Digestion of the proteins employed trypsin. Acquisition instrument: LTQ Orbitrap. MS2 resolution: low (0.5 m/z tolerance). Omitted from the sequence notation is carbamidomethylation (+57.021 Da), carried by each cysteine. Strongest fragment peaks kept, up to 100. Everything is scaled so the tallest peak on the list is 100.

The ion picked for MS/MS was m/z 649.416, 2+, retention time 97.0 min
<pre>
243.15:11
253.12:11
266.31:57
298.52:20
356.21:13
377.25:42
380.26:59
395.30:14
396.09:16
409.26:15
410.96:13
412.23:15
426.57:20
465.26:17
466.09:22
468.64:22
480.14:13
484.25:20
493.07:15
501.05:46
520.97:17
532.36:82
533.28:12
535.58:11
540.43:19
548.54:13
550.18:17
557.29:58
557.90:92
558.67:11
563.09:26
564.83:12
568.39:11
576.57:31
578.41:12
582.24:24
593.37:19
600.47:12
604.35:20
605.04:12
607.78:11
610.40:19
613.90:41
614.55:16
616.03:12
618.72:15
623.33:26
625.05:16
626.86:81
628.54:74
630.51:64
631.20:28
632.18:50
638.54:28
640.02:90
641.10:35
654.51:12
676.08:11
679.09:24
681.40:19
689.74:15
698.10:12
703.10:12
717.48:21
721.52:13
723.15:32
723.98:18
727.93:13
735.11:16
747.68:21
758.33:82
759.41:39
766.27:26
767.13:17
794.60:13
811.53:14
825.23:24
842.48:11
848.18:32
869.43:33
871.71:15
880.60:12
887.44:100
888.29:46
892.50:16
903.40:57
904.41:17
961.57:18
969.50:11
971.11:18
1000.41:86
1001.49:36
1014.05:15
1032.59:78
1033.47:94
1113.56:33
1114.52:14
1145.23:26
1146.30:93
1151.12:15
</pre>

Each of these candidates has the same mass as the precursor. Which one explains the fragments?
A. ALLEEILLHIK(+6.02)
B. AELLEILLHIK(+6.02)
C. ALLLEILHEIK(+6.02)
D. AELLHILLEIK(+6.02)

C fits best.

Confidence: 99%
Fragment matches: 266.31 = y2+, 395.30 = y3+, 532.36 = y4+, 758.33 = y6+, 887.44 = y7+, 1000.41 = y8+, 501.05 = y8++, 1113.56 = y9+, 557.29 = y9++, 613.90 = y10++, 540.43 = b5+, 766.27 = b7+, 903.40 = b8+, 1032.59 = b9+, 640.02 = precursor-H2O++, 533.28 = y4+ iso1, 759.41 = y6+ iso1, 767.13 = b7+ iso1, 888.29 = y7+ iso1, 904.41 = b8+ iso1, 1001.49 = y8+ iso1, 1114.52 = y9+ iso1